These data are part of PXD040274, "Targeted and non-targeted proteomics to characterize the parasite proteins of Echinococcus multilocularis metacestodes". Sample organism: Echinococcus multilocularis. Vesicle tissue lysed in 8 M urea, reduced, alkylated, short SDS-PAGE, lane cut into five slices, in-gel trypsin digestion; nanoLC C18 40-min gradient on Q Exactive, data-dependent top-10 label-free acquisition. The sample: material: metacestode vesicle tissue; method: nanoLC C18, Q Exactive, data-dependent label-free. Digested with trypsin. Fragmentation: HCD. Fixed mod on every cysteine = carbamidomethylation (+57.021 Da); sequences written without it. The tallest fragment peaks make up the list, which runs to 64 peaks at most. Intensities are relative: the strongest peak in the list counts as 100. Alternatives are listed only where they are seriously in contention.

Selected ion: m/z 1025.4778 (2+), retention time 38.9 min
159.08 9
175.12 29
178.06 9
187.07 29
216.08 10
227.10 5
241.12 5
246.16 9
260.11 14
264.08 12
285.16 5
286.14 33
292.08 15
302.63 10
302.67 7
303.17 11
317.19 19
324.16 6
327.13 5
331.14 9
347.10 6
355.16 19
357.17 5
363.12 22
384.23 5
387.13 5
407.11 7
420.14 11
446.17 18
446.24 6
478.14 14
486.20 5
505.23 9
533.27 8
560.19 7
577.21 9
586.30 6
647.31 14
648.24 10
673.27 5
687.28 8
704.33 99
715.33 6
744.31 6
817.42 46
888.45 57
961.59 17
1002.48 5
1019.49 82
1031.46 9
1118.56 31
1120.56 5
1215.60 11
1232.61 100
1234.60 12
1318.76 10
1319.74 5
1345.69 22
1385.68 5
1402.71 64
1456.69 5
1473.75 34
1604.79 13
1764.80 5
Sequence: DAVCMAGINVMAIGNSEAAR
Confidence: 0.99
Formula: C82H140N26O29S3
Monoisotopic mass: 2048.9442 Da
Backbone bonds with an ion: 18 of 19
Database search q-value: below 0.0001
From protein: Ng dimethylarginine dimethylaminohydrolase (EmuJ_000423300, A0A068Y1Q5)
Residues: 159-178
Species: Echinococcus multilocularis
Residues the ladder does not order: D1-A2
Fragment annotation:
159.08 → a2
175.12 → y1
187.07 → b2
246.16 → y2
260.11 → internal-VC
264.08 → internal-CM-28
285.16 → internal-GIN
286.14 → b3
292.08 → internal-CM
317.19 → y3
331.14 → internal-AVC
363.12 → internal-CMA
384.23 → internal-GINV
420.14 → internal-CMAG
446.17 → b4
446.24 → y4
533.27 → y5
577.21 → b5
647.31 → y6
704.33 → y7
817.42 → y8
888.45 → y9
1019.49 → y10
1031.46 → b10
1118.56 → y11
1232.61 → y12
1345.69 → y13
1385.68 → y14-17
1402.71 → y14
1473.75 → y15
1604.79 → y16